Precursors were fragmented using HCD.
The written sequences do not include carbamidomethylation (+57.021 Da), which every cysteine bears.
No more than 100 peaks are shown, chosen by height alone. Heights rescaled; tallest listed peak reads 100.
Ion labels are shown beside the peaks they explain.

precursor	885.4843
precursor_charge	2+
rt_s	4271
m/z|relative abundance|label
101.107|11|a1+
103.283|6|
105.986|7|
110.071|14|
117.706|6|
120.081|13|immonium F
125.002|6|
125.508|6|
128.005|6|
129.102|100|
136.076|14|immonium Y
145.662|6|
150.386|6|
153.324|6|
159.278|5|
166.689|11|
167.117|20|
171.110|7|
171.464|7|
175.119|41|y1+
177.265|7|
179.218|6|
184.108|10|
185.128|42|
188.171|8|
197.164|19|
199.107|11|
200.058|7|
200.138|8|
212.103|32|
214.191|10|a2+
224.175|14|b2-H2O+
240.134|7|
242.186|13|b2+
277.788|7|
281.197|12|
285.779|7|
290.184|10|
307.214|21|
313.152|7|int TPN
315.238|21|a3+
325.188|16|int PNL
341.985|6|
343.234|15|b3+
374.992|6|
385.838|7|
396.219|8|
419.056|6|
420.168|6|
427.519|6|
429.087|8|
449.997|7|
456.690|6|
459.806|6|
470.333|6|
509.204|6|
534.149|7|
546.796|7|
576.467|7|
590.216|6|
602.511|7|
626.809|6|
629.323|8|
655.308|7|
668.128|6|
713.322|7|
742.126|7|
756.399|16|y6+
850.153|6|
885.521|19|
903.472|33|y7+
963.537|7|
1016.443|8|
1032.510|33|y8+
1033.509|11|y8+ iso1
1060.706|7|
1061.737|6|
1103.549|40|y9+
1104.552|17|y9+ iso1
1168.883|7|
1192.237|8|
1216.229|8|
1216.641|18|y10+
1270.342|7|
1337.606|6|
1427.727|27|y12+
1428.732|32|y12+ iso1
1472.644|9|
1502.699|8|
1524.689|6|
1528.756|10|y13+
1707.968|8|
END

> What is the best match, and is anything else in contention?
1. KITPNLAEFAFSLYR - 0.99